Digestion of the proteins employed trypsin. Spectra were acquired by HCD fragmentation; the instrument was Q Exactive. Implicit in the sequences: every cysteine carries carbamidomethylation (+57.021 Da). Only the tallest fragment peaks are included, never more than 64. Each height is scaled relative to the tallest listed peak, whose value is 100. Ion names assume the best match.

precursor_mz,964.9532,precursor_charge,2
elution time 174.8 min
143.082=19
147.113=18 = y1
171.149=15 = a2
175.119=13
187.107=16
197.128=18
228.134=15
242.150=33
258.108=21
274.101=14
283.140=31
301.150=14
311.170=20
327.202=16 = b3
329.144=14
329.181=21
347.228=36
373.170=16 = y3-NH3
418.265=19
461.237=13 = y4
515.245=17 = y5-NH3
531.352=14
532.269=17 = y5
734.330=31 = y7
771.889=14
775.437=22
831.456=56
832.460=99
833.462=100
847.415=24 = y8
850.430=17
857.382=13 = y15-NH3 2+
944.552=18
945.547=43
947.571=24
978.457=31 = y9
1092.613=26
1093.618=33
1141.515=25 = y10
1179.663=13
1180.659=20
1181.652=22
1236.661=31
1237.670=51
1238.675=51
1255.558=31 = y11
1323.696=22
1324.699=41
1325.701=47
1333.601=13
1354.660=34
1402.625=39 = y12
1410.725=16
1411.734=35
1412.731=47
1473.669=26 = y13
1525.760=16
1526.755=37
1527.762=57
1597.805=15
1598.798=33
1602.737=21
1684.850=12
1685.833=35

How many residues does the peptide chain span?
A total of 17 residues.

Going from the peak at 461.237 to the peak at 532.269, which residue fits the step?
With a residue mass of 71.037, alanine (A) matches the gap of 71.032.

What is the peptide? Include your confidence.
VVQEAFNYMLSDAAQDK
Conf.: secure, 99%
Alternatives: none found

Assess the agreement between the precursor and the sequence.
The deviation from the calculated m/z of 964.9566 is -3.5 ppm.

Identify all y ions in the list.
y1, y4, y5, y7, y8, y9, y10, y11, y12 and y13.

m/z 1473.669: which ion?
m/z 1473.669: y13, the last 13 residues (AFNYMLSDAAQDK), charge 1+.

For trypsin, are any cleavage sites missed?
The peptide contains none.